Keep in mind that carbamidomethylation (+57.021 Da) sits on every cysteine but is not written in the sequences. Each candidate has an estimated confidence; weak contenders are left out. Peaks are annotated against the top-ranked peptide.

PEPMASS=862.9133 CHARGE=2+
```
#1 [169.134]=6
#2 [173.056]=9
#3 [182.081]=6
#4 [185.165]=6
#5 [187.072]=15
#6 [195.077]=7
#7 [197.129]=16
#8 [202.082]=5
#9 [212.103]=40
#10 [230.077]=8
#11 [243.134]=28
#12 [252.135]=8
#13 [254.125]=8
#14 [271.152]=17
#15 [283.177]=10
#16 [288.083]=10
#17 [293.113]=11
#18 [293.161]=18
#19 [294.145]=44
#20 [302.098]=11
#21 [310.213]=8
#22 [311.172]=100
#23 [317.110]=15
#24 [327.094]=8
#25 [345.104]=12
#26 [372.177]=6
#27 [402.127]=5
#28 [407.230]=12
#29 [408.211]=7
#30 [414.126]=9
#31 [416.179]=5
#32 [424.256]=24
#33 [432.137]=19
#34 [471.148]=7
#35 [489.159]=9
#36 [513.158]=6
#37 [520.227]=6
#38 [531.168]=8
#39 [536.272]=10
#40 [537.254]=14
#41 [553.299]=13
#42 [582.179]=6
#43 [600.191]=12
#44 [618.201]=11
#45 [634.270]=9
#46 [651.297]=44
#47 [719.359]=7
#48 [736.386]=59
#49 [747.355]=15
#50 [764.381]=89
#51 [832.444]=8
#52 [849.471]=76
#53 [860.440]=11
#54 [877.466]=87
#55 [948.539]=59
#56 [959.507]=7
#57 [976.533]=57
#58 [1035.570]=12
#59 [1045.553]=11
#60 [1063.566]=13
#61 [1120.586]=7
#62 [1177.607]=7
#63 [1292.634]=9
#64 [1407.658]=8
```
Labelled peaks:
- 271.152: b2
- 408.211: b3
- 537.254: b4
- 651.297: b5
- 764.381: b6
- 877.466: b7
- 976.533: b8
- 1063.566: b9
- 1120.586: b10
- 1177.607: b11
- 1292.634: b12
- 1407.658: b13
- 243.134: y2-H2O
- 254.125: b2-NH3
- 520.227: b4-NH3
- 634.270: b5-NH3
- 747.355: b6-NH3
- 860.440: b7-NH3
- 959.507: b8-NH3
- 1045.553: b9-H2O
- 736.386: a6
- 849.471: a7
- 948.539: a8
- 1035.570: a9
- 202.082: int. SGG
- 230.077: int. GGD
- 288.083: int. GDD
- 302.098: int. DGE
- 317.110: int. SGGD
- 345.104: int. GGDD
Putative peptide: NRHENLIVSGGDDGEL
Probability correct: 99%
Mods: none | Formula: C70H113N23O28 | Mass error: -0.3 ppm | Explained intensity: 60% | Bonds covered: 12 of 15 | Protein: Glutamate-rich WD repeat-containing protein 1 (grwd-1, Q9N393) | Residues: 331-346 | Stretches of unproven order: N1-R2, G14-L16

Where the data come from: The sample was taken from Caenorhabditis elegans. Recorded for this sample: strain: syp-4::ha(ie29); gfp::cosa-1(meIs8); genotype: HA-tagged SYP-4, GFP-tagged COSA-1; material: meiotic nuclei from germline; time: young adult (48 hours after L1); medium: peptone-enriched nematode growth medium with E. coli OP50; treatment: bait: anti-HA antibody (SYP-4::HA); extract: anti-HA immunoprecipitation, in-gel digestion. Enzymatic digestion was performed using chymotrypsin.